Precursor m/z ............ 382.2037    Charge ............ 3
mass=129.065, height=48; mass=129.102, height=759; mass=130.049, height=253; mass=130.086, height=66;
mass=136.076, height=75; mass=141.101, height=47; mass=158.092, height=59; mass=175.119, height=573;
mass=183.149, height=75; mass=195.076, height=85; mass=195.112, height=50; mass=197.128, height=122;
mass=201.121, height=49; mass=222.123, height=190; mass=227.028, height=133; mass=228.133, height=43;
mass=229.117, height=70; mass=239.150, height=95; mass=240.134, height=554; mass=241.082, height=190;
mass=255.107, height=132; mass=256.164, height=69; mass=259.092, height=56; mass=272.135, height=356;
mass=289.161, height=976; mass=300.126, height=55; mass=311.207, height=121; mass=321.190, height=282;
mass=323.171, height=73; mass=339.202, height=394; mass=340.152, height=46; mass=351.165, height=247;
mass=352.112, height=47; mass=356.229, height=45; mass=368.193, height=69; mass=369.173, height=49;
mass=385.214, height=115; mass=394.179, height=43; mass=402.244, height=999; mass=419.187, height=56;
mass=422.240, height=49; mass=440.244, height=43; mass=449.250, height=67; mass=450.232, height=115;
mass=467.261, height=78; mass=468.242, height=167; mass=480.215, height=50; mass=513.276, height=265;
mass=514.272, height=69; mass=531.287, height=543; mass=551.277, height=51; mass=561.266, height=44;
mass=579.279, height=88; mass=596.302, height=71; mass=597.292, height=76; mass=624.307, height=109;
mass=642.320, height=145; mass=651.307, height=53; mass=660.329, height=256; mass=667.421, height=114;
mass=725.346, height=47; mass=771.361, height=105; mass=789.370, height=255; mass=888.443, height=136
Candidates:
1. QKVEEELNR (99%)
Modified residues: none | Error: +0.8 ppm | Share of listed intensity explained: 62% | Bonds covered: 7 of 8 | Residues whose order the peaks leave open: Q1-K2
Peak identities: y1-NH3 (158.092), y1 (175.119), int(VE-CO) (201.121), int(LN) (228.133), int(VE) (229.117), b2-H2O (239.150), b2-NH3 (240.134), int(EE-H2O) (241.082), int(EE) (259.092), y2-NH3 (272.135), y2 (289.161), b3-NH3 (339.202), b3 (356.229), y3-NH3 (385.214), y3 (402.244), b4-H2O (467.261), b4-NH3 (468.242), y4-H2O (513.276), y4 (531.287), b5-H2O (596.302), b5-NH3 (597.292), y5-H2O (642.320), y5 (660.329), b6-H2O (725.346), y6-H2O (771.361), y6 (789.370), y7 (888.443)

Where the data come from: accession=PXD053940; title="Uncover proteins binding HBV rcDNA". The biological source of the sample is Homo sapiens. Host proteins taking part in repair of hepatitis B virus relaxed circular DNA into cccDNA were sought with an in vitro repair system. Streptavidin beads carrying biotinylated HBV rcDNA, or beads without rcDNA as control, were incubated with HepG2-NTCP-K7 cell extract, and the bound proteins were identified by mass spectrometry. The sample: strain: HepG2-NTCP-K7; material: cell extract; time: 5 min; extract: streptavidin bead pull-down, urea elution. Peptides were produced with trypsin as the protease. The spectra come from Orbitrap Exploris 480, and fragmentation was by HCD.